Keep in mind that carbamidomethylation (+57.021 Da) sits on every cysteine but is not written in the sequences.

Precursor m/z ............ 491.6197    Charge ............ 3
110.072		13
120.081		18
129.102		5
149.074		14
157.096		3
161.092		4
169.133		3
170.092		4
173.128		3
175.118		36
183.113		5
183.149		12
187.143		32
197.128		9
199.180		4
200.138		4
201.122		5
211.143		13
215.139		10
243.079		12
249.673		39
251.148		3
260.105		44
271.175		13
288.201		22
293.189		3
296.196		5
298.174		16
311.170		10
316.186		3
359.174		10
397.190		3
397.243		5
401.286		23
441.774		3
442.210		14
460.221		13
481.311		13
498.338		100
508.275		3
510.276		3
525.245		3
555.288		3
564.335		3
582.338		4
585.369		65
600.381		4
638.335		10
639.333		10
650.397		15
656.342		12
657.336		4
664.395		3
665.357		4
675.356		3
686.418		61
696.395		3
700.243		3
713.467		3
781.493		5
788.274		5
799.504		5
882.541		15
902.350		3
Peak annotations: 175.12 [y1] | 288.20 [y2] | 401.29 [y3] | 498.34 [y4] | 249.67 [y4^2+] | 585.37 [y5] | 293.19 [y5^2+] | 686.42 [y6] | 799.50 [y7] | 260.11 [b2] | 359.17 [b3] | 460.22 [b4] | 271.18 [y2-NH3] | 481.31 [y4-NH3] | 781.49 [y7-H2O] | 882.54 [y8-H2O] | 441.77 [y8-H2O^2+] | 243.08 [b2-NH3] | 442.21 [b4-H2O] | 656.34 [b6-H2O] | 173.13 [internal VT-CO] | 183.11 [internal VT-H2O] | 183.15 [internal PI-CO] | 187.14 [internal TI-CO] | 197.13 [internal TI-H2O] | 201.12 [internal VT] | 211.14 [internal PI] | 215.14 [internal TI] | 298.17 [internal SPI] | 316.19 [internal TIT]
Putative IDs:
- MQVTITLTSPIIR, probability 0.99
Modifications: none; Formula: C65H117N17O19S; Intensity explained: 77%; From protein: Zinc finger RNA-binding protein (ZFR, Q96KR1); Residues: 861-873; Order not fixed by the main ion series: M1-Q2, I5-T6

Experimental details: The sample was prepared from Homo sapiens. Peptides were generated by digestion with trypsin. MS/MS fragmentation: HCD.